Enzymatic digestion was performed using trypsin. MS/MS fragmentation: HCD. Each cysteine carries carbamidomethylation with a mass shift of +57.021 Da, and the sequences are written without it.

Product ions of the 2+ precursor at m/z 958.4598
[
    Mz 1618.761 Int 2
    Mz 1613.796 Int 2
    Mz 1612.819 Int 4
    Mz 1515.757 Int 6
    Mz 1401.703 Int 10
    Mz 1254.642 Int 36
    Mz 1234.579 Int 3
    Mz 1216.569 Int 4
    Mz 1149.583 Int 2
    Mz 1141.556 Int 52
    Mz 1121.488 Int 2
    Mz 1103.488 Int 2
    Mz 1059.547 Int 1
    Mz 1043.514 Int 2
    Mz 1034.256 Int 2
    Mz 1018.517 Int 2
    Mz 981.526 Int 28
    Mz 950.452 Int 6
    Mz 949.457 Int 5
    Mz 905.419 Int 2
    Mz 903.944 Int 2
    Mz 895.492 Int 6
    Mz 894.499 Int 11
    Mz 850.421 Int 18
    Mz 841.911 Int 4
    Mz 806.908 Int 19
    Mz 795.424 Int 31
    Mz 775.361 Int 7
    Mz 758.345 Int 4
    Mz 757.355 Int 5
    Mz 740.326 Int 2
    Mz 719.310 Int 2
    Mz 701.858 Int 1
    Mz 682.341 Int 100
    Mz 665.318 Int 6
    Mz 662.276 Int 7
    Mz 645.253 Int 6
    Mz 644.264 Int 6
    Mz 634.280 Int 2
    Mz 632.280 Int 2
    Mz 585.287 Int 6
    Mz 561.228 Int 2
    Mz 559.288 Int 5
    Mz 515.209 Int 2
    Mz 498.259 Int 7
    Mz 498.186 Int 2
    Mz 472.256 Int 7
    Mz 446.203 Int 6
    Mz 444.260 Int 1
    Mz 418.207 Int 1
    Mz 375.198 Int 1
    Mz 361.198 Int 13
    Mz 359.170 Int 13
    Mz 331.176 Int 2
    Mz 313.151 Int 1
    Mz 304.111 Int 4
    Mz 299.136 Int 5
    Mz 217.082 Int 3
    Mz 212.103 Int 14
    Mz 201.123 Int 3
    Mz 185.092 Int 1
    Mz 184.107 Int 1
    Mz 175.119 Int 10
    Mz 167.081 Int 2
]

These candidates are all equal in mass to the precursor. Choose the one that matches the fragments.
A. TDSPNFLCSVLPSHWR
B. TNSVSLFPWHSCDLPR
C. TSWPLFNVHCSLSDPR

A, namely TDSPNFLCSVLPSHWR. In terms of matched b and y ions, the counts are 22 for A, 3 for B and 2 for C.

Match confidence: very strong, 99%
Identified fragments: int(SP-H2O) = 167.081, y1 = 175.119, int(PN-CO) = 184.107, int(SP) = 185.092, int(PN) = 212.103, b2 = 217.082, int(SPN) = 299.136, b3 = 304.111, int(PNF) = 359.170, y2 = 361.198, int(SPNF) = 446.203, int(PNFL) = 472.256, b5-NH3 = 498.186, y3 = 498.259, b5 = 515.209, y4 = 585.287, a6 = 634.280, b6-H2O = 644.264, b6-NH3 = 645.253, b6 = 662.276, y5-NH3 = 665.318, y5 = 682.341, b7-H2O = 757.355, b7 = 775.361, y6 = 795.424, y13++ = 806.908, y14-NH3++ = 841.911, y14++ = 850.421, y7 = 894.499, prec-H2O++ = 949.457, y8 = 981.526, b10-H2O = 1103.488, b10 = 1121.488, y9 = 1141.556, b11-H2O = 1216.569, b11 = 1234.579, y10 = 1254.642, y11 = 1401.703, y12 = 1515.757, y13 = 1612.819